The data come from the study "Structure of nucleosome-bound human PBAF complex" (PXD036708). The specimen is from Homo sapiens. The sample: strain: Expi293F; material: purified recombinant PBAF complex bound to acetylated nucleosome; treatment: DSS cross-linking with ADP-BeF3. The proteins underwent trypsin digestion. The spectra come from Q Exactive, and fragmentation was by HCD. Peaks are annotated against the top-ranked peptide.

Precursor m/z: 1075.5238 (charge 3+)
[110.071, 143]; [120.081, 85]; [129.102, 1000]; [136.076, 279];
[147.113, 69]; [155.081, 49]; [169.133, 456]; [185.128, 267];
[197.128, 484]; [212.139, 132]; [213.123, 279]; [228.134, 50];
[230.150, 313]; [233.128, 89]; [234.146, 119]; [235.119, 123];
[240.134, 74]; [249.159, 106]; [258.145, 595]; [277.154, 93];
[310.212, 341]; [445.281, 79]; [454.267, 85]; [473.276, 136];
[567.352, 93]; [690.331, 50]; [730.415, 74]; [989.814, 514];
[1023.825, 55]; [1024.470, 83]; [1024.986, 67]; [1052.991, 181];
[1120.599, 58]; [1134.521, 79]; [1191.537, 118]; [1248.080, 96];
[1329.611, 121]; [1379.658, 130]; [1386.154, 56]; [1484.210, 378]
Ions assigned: 110.071 immonium H, 120.081 immonium F, 129.102 a1, 136.076 immonium Y, 147.113 y1, 155.081 GP internal, 169.133 PV-CO internal, 197.128 PV internal, 228.134 LN internal, 230.150 a2, 234.146 y2, 235.119 PH internal, 240.134 b2-H2O, 249.159 LY-CO internal, 258.145 b2, 277.154 LY internal, 310.212 PVL internal, 454.267 b4, 473.276 PVLY internal, 567.352 b5, 690.331 y12^2, 730.415 b6, 989.814 y26^3, 1024.470 y18^2, 1052.991 y19^2, 1120.599 b9, 1134.521 y20^2, 1191.537 y21^2, 1248.080 y22^2, 1329.611 y23^2, 1379.658 y12, 1386.154 y24^2, 1484.210 y26^2
Suggested sequence: [Carbamidomethyl]-VTPVLYLNYGPYSSYAPHYDSTFANISK - 30%